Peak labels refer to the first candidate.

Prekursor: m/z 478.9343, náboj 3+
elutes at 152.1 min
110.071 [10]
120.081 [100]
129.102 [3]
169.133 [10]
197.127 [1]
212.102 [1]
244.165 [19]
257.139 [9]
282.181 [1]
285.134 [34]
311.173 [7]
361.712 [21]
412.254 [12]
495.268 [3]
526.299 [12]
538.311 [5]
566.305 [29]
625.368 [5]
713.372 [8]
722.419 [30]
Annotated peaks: [(244.165, "y2"), (412.254, "y4"), (526.299, "y5"), (625.368, "y6"), (722.419, "y7"), (361.712, "y7^2"), (285.134, "b2"), (495.268, "b4"), (566.305, "b5"), (713.372, "b6"), (129.102, "y1-18"), (257.139, "a2"), (538.311, "a5"), (169.133, "int. PV-28"), (197.127, "int. PV"), (212.102, "int. NP"), (282.181, "int. PLA"), (311.173, "int. PVN"), (110.071, "imm H"), (120.081, "imm F")]
Sequences that fit:
1. HFPLAFPVNPAPK | confident, 99%
Theoretical neutral mass: 1433.7820 Da; Precursor mass error: -0.6 ppm; Share of listed intensity explained: 100%; Cleavages seen: 8 of 12; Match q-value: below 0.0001; Measured neutral mass: 1433.781 Da; Order not fixed by the main ion series: H1-F2, P3-L4, P10-A11, P12-K13

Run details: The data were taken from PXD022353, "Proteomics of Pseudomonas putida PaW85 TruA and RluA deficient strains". organism=Pseudomonas putida KT2440. Conditions of this sample: strain: PaW85 (KT2440 isogenic); material: whole cells; genotype: rluA deletion; medium: M9 glucose + casamino acids; time: mid-log phase. The digest was prepared with trypsin. These spectra were measured on LTQ Orbitrap XL.